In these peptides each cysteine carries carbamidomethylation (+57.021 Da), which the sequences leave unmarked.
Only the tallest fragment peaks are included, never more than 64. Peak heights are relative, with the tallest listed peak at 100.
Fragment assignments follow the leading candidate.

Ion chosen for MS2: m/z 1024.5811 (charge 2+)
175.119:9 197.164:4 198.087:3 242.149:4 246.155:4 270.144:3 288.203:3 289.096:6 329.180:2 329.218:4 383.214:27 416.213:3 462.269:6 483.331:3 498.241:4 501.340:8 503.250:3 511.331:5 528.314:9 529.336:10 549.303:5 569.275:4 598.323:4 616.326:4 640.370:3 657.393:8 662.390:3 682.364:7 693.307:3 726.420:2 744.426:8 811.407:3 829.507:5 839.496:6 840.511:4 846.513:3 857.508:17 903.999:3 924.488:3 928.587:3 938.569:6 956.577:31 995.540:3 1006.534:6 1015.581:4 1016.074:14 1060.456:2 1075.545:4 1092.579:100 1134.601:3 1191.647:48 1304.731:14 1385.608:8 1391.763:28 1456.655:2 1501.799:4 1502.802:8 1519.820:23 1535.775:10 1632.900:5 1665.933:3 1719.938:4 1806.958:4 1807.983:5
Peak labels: y1+ +R = 175.119, y3+ +AH = 383.214, y4+ +N(+0.98) = 498.241, y5+ +A = 569.275, y6+ +I = 682.364, y7+ +E = 811.407, y8+ +L = 924.488, y10+ +PA = 1092.579, y11+ +V = 1191.647, y12+ +I = 1304.731, y13+ +S = 1391.763, y14+ +Q = 1519.820, y15+ +I = 1632.900, y16+ +S = 1719.938, y17+ +S = 1806.958, b3+ +KIS = 329.218, b5+ +SI = 529.336, b6+ +Q = 657.393, b7+ +S = 744.426, b8+ +I = 857.508, b9+ +V = 956.577, b16+ = 1665.933, y10-NH3+ = 1075.545, y14-H2O+ = 1501.799, y14-NH3+ = 1502.802, b6-NH3+ = 640.370, b7-H2O+ = 726.420, b8-H2O+ = 839.496, b9-H2O+ = 938.569, a5+ = 501.340, a9+ = 928.587, prec-H2O++ = 1015.581, internal IQ = 242.149, internal SIQ = 329.180, internal SSIQ = 416.213
Assignment: KISSIQSIVPALEIAN(+0.98)AHR
ID confidence: 99%
Modified residues: deamidation on N16; Molecular formula: C90H154N26O28; Calculated monoisotopic mass: 2047.1426 Da; Precursor mass error: +2.5 ppm; Taxon: Homo sapiens; Order not shown by the fragments: K1-I2, P10-A11, A17-H18

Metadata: Sample organism: Homo sapiens. Recorded for this sample: run type: fraction series; strain: Hep3B; material: cells; health: hepatocellular carcinoma; method: Q Exactive, data-dependent LC-MS/MS; fraction: fraction 14. Fragmentation method: HCD.